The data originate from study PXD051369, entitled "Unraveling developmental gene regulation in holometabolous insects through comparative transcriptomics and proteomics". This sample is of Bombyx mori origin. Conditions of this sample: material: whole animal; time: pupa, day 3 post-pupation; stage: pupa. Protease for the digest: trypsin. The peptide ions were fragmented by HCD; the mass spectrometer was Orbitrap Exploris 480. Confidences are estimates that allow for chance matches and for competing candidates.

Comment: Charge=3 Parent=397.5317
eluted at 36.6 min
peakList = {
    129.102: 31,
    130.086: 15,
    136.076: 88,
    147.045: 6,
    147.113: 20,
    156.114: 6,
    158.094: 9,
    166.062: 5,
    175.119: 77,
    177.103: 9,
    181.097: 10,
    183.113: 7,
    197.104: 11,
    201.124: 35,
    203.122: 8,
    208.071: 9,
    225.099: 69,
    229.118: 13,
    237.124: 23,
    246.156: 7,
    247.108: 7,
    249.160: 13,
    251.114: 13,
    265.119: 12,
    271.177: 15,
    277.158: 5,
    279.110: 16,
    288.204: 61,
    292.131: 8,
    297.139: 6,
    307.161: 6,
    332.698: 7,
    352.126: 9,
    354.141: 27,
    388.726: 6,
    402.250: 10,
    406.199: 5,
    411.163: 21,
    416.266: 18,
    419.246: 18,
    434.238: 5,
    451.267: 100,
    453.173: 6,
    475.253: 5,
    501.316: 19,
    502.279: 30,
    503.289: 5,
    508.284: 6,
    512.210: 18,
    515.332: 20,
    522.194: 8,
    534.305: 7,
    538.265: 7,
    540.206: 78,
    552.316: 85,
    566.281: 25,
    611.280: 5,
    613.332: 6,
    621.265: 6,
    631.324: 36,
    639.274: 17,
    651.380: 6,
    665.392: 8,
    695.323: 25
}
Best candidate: SHEGEVTYIR
Confidence: 99%
Other contenders: n/a
Chemical formula: C51H79N15O18
Calculated mass: 1189.5728 Da
Mass error: +0.4 ppm
Cleavages seen: 8 of 9
Neutral mass: 1189.573 Da
Order not shown by the fragments: S1-H2
Peak annotations: 175.12 = y1, 288.20 = y2, 451.27 = y3, 552.32 = y4, 651.38 = y5, 225.10 = b2, 354.14 = b3, 411.16 = b4, 540.21 = b5, 639.27 = b6, 158.09 = y1-NH3, 271.18 = y2-NH3, 434.24 = y3-NH3, 534.31 = y4-H2O, 522.19 = b5-H2O, 621.27 = b6-H2O, 197.10 = a2, 512.21 = a5, 611.28 = a6, 183.11 = int(VT-H2O), 201.12 = int(VT), 229.12 = int(EV), 237.12 = int(TY-CO), 247.11 = int(TY-H2O), 265.12 = int(TY), 453.17 = int(HEGE), 136.08 = immonium Y